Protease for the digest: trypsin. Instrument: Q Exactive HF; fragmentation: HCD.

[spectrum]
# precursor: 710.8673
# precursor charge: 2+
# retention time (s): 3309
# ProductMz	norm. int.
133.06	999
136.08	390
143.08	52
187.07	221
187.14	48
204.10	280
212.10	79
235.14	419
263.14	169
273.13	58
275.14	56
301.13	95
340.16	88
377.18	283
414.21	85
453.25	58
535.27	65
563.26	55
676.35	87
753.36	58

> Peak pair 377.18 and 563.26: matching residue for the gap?
The peaks are 186.08 apart, matching tryptophan (W) with residue mass 186.08.

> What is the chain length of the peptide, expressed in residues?
It contains 12 residues.

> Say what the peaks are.
133.06: y1 +N; 204.10: y2 +A; 275.14: y3 +A; 263.14: b2 +YV; 377.18: b3 +N; 563.26: b4 +W; 676.35: b5 +I; 187.07: y2-NH3; 235.14: a2; 535.27: a4; 143.08: internal AA; 273.13: internal NW-CO; 301.13: internal NW; 414.21: internal NWI; 136.08: immonium Y

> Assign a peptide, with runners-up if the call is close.
YVNWIQQTIAAN - secure

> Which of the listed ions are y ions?
y1, y2 and y3.

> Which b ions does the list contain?
b2, b3, b4 and b5.